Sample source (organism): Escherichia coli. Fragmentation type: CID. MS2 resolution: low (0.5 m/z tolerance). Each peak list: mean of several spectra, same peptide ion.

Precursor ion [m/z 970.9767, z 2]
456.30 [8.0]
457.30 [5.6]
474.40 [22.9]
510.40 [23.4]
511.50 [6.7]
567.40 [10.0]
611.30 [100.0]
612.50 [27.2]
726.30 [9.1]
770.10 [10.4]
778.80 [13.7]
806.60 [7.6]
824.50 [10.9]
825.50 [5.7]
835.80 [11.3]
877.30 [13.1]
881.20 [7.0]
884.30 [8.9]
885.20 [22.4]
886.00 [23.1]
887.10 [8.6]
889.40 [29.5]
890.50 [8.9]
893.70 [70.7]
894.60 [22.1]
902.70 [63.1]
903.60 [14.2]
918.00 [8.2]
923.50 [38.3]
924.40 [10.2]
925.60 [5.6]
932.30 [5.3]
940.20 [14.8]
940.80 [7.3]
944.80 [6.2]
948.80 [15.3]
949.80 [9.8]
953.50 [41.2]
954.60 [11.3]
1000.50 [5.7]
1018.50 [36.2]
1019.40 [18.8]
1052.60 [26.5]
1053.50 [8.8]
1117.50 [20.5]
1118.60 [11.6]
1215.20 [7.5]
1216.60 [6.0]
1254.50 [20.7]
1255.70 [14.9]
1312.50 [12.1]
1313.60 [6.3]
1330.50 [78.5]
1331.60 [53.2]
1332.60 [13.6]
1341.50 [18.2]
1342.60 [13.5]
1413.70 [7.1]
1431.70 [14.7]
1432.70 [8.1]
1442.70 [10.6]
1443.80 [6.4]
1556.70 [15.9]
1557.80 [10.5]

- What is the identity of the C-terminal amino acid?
  Histidine, i.e. H.

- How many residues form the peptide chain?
  It has 17 residues.

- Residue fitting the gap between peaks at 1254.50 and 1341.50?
  With a residue mass of 87.03, serine (S) matches the gap of 87.00.

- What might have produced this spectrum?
  - GITINTSHVEYDTPTRH - 99%

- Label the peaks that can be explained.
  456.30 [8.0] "unknown"
457.30 [5.6] "unknown"
474.40 [22.9] "unknown"
510.40 [23.4] "y4"
511.50 [6.7] "y4 isotope"
567.40 [10.0] "unknown"
611.30 [100.0] "y5"
612.50 [27.2] "unknown"
726.30 [9.1] "y6"
770.10 [10.4] "unknown"
778.80 [13.7] "y13(2+)"
806.60 [7.6] "unknown"
824.50 [10.9] "b8"
825.50 [5.7] "b8 isotope"
835.80 [11.3] "unknown"
877.30 [13.1] "unknown"
881.20 [7.0] "unknown"
884.30 [8.9] "unknown"
885.20 [22.4] "unknown"
886.00 [23.1] "y15(2+)"
887.10 [8.6] "unknown"
889.40 [29.5] "y7"
890.50 [8.9] "y7 isotope"
893.70 [70.7] "b16(2+)"
894.60 [22.1] "unknown"
902.70 [63.1] "unknown"
903.60 [14.2] "unknown"
918.00 [8.2] "unknown"
923.50 [38.3] "b9"
924.40 [10.2] "b9 isotope"
925.60 [5.6] "unknown"
932.30 [5.3] "unknown"
940.20 [14.8] "unknown"
940.80 [7.3] "unknown"
944.80 [6.2] "unknown"
948.80 [15.3] "unknown"
949.80 [9.8] "unknown"
953.50 [41.2] "unknown"
954.60 [11.3] "unknown"
1000.50 [5.7] "y8-H2O"
1018.50 [36.2] "y8"
1019.40 [18.8] "y8 isotope"
1052.60 [26.5] "b10"
1053.50 [8.8] "b10 isotope"
1117.50 [20.5] "y9"
1118.60 [11.6] "y9 isotope"
1215.20 [7.5] "unknown"
1216.60 [6.0] "unknown"
1254.50 [20.7] "y10"
1255.70 [14.9] "y10 isotope"
1312.50 [12.1] "unknown"
1313.60 [6.3] "unknown"
1330.50 [78.5] "b12"
1331.60 [53.2] "b12 isotope"
1332.60 [13.6] "unknown"
1341.50 [18.2] "y11"
1342.60 [13.5] "y11 isotope"
1413.70 [7.1] "b13-H2O"
1431.70 [14.7] "b13"
1432.70 [8.1] "b13 isotope"
1442.70 [10.6] "y12"
1443.80 [6.4] "y12 isotope"
1556.70 [15.9] "y13"
1557.80 [10.5] "y13 isotope"

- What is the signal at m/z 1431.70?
  m/z 1431.70: b13, the first 13 residues (GITINTSHVEYDT), charge 1+.

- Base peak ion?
  The ion y5 accounts for m/z 611.30: the last 5 residues (TPTRH), charge 1+.